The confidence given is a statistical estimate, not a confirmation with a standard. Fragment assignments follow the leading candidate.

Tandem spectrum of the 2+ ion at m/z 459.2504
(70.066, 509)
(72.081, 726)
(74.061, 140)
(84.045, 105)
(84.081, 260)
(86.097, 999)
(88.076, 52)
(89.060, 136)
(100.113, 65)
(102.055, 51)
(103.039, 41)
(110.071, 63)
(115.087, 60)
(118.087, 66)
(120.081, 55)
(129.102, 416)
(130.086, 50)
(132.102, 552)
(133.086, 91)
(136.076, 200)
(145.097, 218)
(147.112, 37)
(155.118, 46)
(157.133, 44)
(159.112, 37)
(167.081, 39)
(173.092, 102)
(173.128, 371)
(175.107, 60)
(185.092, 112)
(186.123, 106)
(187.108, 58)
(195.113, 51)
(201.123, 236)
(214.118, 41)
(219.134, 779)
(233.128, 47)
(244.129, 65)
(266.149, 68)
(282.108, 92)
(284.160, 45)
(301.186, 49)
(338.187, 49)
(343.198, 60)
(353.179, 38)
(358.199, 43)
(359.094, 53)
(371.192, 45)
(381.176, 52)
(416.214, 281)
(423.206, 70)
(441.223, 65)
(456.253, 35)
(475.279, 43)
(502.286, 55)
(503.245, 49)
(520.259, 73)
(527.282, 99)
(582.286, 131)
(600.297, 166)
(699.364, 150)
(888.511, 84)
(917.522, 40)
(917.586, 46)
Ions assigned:
70.07,immonium P
72.08,immonium V
74.06,a1
84.08,immonium K-NH3
86.10,immonium L/I
132.10,y1
145.10,a2
159.11,int SV-CO
167.08,int PS-H2O
173.09,b2
185.09,int PS
187.11,int SV
201.12,y2-H2O
219.13,y2
244.13,int KD
284.16,b3-NH3
301.19,b3
371.19,int PSVS
416.21,b4
502.29,y5
582.29,b6-H2O
600.30,b6
699.36,b7
Proposed peptides:
1. TAKDPSVSI (confidence 99%)
Theoretical neutral mass: 916.4866 Da | Error: -0.3 ppm | Share of listed intensity explained: 63% | Cleavages seen: 6 of 8 | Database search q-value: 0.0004 | Protein: Biorientation of chromosomes in cell division protein 1-like 1 (BOD1L1, Q8NFC6) | Taxon: Homo sapiens | Order not shown by the fragments: T1-A2, P5-S6

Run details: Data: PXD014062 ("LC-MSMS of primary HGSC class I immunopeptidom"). Source organism: Homo sapiens. Tumor homogenized in CHAPS lysis buffer; MHC class I peptides immunoprecipitated with W6/32 antibody beads, dried; nano-LC C18 56-min gradient on Q Exactive HF, data-dependent top-20 MS/MS. No protease was used to prepare these peptides. Data were collected on Q Exactive HF.